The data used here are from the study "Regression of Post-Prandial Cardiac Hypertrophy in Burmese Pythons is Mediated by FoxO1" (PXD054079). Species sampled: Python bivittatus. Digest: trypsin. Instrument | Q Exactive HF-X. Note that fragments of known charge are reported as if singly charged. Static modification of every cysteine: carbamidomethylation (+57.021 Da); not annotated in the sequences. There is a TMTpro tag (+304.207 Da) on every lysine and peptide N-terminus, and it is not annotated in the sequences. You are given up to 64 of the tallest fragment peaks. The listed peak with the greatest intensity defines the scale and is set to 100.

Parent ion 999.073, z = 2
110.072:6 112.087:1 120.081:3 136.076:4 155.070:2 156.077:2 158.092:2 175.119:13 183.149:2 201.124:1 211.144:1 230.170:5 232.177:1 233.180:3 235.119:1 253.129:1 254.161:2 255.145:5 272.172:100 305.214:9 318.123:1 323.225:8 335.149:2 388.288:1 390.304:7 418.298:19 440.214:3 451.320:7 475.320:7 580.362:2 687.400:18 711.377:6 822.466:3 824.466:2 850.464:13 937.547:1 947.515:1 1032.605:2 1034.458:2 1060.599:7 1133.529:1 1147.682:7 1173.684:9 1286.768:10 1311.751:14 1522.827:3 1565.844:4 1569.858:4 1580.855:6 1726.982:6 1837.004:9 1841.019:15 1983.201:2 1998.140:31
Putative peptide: LGPN(deam)YPILLPLNDPR
Match probability: 95%
Modified residues: deamidation on N4
Bonds covered: 10 of 14
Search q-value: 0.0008
Organism: Python bivittatus
Observed mass: 1996.131 Da
Residues the ladder does not order: P3-N4, P10-D13
Peak annotations: 112.087 immonium R-17, 136.076 immonium Y, 158.092 y1-17, 175.119 y1, 183.149 int. PI-28, 211.144 int. PI, 254.161 y2-18, 255.145 y2-17, 272.172 y2, 305.214 whole tag, 390.304 a1, 418.298 b1, 440.214 int. PLND, 475.320 b2, 687.400 b4, 711.377 y6, 822.466 a5, 824.466 y7, 850.464 b5, 937.547 y8, 947.515 b6, 1032.605 a7, 1060.599 b7, 1147.682 y10, 1173.684 b8, 1286.768 b9, 1522.827 y13